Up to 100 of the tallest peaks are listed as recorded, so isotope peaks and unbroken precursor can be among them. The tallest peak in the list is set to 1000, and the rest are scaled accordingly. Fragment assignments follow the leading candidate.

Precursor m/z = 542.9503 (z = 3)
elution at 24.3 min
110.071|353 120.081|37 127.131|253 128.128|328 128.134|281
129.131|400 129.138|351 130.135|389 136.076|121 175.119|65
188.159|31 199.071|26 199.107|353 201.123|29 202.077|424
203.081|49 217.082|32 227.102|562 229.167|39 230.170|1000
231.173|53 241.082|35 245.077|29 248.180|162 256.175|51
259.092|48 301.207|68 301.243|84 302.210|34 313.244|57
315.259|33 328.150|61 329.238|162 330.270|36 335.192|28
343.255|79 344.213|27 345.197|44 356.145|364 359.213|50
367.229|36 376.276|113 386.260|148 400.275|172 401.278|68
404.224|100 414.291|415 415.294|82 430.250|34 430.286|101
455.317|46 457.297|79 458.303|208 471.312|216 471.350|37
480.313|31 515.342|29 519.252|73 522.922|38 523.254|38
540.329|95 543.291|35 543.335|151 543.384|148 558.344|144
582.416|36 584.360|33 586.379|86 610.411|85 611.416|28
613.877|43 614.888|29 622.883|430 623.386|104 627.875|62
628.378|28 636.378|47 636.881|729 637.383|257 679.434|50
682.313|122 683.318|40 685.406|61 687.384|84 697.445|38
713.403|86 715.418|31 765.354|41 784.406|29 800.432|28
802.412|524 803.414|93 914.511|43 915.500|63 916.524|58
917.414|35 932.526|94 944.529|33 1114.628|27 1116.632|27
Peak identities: y1 +R 175.119, y3 +TQ 404.224, y4 +D 519.252, y5 +Y 682.313, b1 +(tmt)-L 343.255, b2 +A 414.291, b4 +PV 610.411, b5 +S 697.445, y6-CH4SO 765.354, b5-H2O 679.434, a1 315.259, a4 582.416, Y immonium 136.076, whole tag 230.170, tag reporter 127.131, tag reporter 128.128, tag reporter 128.134, tag reporter 129.131, tag reporter 129.138, tag reporter 130.135, whole tag M+1 231.173, b2 M+1 415.294, b4 M+1 611.416, y5 M+1 683.318
Peptide candidates:
* (tmt)-LAPVSTM(ox)YDTQR (90%)
Mods: a TMT 6/10/11-plex tag on the N-terminus and oxidation on M7; Molecular formula: C67[13C]4H116N17[15N]O23S; Calculated monoisotopic mass: 1625.8286 Da; Intensity explained: 35%; Bond coverage: 8 of 11; Protein: Glycosyl transferase family 2 (AOB46_18840, A0A0N0IUE9); Residues: 149-160; Order taken from the database: P3-V4, T6-M7, T10-Q11

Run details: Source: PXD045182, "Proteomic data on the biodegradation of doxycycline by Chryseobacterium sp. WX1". The sample material stems from Chryseobacterium sp. P567. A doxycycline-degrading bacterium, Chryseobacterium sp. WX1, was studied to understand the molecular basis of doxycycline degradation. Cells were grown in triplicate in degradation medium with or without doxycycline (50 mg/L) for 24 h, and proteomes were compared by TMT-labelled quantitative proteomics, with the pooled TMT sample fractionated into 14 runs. Protein digestion was performed with trypsin. The fragmentation method was HCD, and the measurements were made on Orbitrap Exploris 480.